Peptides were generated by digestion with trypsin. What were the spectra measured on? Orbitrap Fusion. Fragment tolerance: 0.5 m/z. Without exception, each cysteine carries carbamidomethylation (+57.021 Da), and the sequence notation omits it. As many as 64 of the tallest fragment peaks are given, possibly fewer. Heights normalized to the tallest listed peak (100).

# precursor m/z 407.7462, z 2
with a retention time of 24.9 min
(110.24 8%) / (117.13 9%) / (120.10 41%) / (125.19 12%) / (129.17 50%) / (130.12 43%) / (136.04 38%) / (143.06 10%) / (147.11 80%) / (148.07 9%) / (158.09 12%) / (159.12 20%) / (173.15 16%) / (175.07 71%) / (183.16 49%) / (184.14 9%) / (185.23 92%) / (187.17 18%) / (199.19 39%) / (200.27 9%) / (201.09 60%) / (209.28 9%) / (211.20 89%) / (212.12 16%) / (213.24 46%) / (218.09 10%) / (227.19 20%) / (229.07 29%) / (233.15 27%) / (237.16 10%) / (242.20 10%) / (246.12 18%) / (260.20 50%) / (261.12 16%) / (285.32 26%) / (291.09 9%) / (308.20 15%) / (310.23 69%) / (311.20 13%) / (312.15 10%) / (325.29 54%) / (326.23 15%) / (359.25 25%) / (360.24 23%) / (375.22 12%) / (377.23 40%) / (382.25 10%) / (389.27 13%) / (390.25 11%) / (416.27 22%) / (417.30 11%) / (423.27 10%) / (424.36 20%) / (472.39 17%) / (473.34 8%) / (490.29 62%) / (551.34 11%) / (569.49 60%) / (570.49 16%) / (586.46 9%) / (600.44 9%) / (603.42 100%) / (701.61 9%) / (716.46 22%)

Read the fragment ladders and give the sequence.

Precursor neutral mass is 813.478 Da (m/z 407.7462, charge state 2+).

y ladder, read from the C-terminal end, beginning with water plus a proton (19.018):
y1 147.11: +128.09 = K/Q
y2 260.20: +113.09 = L/I
y3 359.25: +99.05 = V
y4 472.39: +113.14 = L/I
y5 569.49: +97.10 = P
Delta (MH+ - last y): 245.00 = a gap consistent with M + N

Sequence with mass gaps: [245.00 Da]PLVL(K/Q). Read L as L or I.

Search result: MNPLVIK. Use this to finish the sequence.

MN weighs 245.083, for the gap of 245.00.
The peptide's calculated mass is 813.478 Da.

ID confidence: 95%
Peak assignments: y1 (147.11) | y2 (260.20) | y3 (359.25) | y4 (472.39) | y5 (569.49) | y5^2 (285.32) | b2 (246.12) | y1-H2O (129.17) | y2-H2O (242.20) | b2-NH3 (229.07) | a2 (218.09) | y5 iso1 (570.49)